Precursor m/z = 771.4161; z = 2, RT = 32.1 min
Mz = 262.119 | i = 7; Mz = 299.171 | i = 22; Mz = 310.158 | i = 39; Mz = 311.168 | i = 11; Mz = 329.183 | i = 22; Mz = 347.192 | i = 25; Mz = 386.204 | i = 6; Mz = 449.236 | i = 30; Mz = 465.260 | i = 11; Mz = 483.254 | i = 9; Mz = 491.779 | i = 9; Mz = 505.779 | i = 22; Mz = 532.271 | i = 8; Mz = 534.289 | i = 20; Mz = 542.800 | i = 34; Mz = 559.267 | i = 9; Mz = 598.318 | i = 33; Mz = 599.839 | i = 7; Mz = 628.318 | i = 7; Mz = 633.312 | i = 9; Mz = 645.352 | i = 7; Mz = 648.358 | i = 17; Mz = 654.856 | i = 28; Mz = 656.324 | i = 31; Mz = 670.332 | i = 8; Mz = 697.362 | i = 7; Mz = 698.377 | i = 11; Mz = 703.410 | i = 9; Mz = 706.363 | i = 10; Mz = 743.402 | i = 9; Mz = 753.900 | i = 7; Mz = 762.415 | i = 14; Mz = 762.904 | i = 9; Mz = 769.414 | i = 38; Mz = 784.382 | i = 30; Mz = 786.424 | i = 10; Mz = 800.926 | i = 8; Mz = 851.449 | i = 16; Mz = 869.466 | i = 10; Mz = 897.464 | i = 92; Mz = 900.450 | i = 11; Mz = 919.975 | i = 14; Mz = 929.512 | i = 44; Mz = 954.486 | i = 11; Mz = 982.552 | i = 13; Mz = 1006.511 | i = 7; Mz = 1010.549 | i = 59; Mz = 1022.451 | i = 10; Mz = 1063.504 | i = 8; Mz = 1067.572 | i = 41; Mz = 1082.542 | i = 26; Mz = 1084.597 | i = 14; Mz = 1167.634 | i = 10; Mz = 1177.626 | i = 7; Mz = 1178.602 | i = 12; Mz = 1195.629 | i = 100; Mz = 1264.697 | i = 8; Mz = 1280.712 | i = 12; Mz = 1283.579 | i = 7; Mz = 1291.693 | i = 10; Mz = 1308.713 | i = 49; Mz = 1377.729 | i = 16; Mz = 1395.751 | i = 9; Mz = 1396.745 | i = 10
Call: IPGFK(+226.08)QLGQLSQ
Certainty: more likely than not, 80%
Other contenders: PIGFK(+226.08)QLGQLSQ, less likely, 5%
Measured neutral mass: 1540.818 Da
Ion assignments (top candidate): 1195.63 -> b9, 897.46 -> b6, 1010.55 -> b7, 1308.71 -> b10, 1067.57 -> b8, 769.41 -> b5, 598.32 -> b9²⁺, 656.32 -> PGFK(+226.08) internal, 784.38 -> PGFK(+226.08)Q internal, 449.24 -> b6²⁺, 654.86 -> b10²⁺, 347.19 -> y3, 505.78 -> b7²⁺, 299.17 -> QLG internal, 329.18 -> y3-H2O, 534.29 -> b8²⁺, 1377.73 -> b11-H2O, 982.55 -> a7, 1280.71 -> a10, 1178.60 -> b9-NH3, 698.38 -> b11²⁺, 1291.69 -> b10-NH3, 1167.63 -> a9, 1396.75 -> b11 M+1, 869.47 -> a6, 559.27 -> GFK(+226.08) internal, 762.90 -> prec-NH3²⁺, 1395.75 -> b11, 532.27 -> y5, 645.35 -> y6, 1177.63 -> b9-H2O, 386.20 -> GQLS internal

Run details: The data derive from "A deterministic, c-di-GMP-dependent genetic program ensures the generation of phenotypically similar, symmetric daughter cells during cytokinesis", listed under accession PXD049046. Species: Myxococcus xanthus. Sample conditions: material: cells; treatment: biotin 100 µM and cephalexin 35 µg/ml; time: 4 h; medium: 1% CTT liquid medium; extract: streptavidin enrichment of biotinylated proteins, on-bead tryptic digest. Proteins were subjected to digestion with trypsin. The instrument was Orbitrap Exploris 480, and the fragmentation method was HCD.